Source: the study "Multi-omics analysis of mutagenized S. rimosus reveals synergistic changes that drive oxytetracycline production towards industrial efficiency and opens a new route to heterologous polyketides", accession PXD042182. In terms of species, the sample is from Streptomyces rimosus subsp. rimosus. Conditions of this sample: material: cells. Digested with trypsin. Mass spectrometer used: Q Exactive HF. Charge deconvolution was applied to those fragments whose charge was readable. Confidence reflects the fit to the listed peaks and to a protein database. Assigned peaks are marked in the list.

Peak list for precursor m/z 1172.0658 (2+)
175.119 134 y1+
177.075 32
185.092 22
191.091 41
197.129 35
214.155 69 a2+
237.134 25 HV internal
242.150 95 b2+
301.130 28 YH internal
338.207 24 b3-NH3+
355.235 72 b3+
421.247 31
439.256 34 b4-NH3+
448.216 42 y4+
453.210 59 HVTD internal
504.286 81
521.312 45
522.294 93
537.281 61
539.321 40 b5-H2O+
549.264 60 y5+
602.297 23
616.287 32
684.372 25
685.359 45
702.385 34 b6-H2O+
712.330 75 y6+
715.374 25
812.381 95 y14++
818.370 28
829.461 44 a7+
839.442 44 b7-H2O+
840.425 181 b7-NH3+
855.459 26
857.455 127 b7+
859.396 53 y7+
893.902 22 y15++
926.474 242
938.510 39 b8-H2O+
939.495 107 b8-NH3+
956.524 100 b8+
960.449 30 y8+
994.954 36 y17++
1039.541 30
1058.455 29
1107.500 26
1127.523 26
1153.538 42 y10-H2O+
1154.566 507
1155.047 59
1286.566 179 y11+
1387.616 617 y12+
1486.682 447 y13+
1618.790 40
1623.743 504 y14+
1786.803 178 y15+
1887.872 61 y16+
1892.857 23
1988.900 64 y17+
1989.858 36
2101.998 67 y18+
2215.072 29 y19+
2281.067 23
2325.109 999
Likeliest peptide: QLLTTYHVTDPNTFYTGSER (99%)
Modified residues: none
Mass error: -0.4 ppm
Backbone bonds with an ion: 15 of 19
Protein: UPF0182 protein SRIMR7_13485 (SRIMR7_13485, A0ABY3YYN7)
Order taken from the database: D10-N12, G17-E19